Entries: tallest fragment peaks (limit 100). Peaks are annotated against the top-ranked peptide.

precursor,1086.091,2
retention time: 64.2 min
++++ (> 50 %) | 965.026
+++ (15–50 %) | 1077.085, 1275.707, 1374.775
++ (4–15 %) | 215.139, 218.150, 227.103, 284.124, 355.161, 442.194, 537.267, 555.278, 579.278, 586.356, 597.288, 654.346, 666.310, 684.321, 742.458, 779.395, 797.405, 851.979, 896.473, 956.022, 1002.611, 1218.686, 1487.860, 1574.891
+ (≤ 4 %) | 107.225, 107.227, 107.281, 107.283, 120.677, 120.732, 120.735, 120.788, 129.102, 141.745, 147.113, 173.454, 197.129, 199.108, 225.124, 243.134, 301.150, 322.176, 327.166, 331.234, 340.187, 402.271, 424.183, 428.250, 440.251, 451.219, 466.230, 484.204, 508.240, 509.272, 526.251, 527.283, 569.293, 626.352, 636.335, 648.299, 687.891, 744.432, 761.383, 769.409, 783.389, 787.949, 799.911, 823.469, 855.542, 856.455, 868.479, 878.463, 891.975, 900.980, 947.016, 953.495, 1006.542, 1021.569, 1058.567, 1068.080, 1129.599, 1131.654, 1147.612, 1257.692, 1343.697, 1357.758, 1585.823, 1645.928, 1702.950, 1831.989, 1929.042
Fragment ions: y1 (147.11), y2 (218.15), y3 (331.23), y4 (402.27), y6 (586.36), y7 (742.46), y8 (855.54), y9 (1002.61), y10 (1131.65), y11 (1218.69), y12 (1275.71), y13 (1374.78), y13++ (687.89), y14 (1487.86), y14++ (744.43), y15 (1574.89), y15++ (787.95), y16 (1645.93), y16++ (823.47), y17 (1702.95), y17++ (851.98), y18 (1831.99), y19 (1929.04), y19++ (965.03), y20++ (1021.57), b2 (243.13), b3 (340.19), b5 (526.25), b6 (597.29), b7 (684.32), b8 (797.41), b9 (896.47), b10 (953.50), b15 (1585.82), y1-H2O (129.10), y12-H2O (1257.69), y13-NH3 (1357.76), y19-H2O++ (956.02), b2-H2O (225.12), b3-H2O (322.18), b4-H2O (451.22), b5-H2O (508.24), b6-H2O (579.28), b7-H2O (666.31), b8-H2O (779.40), b9-H2O (878.46), a2 (215.14), a6 (569.29), a8 (769.41), a9 (868.48), precursor-H2O++ (1077.09), internal PE-CO (199.11), internal PE (227.10), internal PEG (284.12), internal PEGA (355.16), internal PSALA (440.25), internal PEGAS (442.19), internal PEGASL (555.28)
Putative peptide: ELPEGASLVGSEFIRPSALAK (prob. 99%)
Formula: C97H159N25O31
Theoretical neutral mass: 2170.1634 Da
Matched intensity: 83%
Cleavages seen: 19 of 20
Order taken from the database: P16-S17

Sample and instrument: The study's record names Sulfurospirillum multivorans and Sulfurospirillum cavolei NBRC 109482. Sample conditions: material: cells; extract: crude extract, short SDS gel cleanup. Enzymatic digestion was performed using trypsin. Recorded with HCD fragmentation (instrument: Orbitrap Fusion).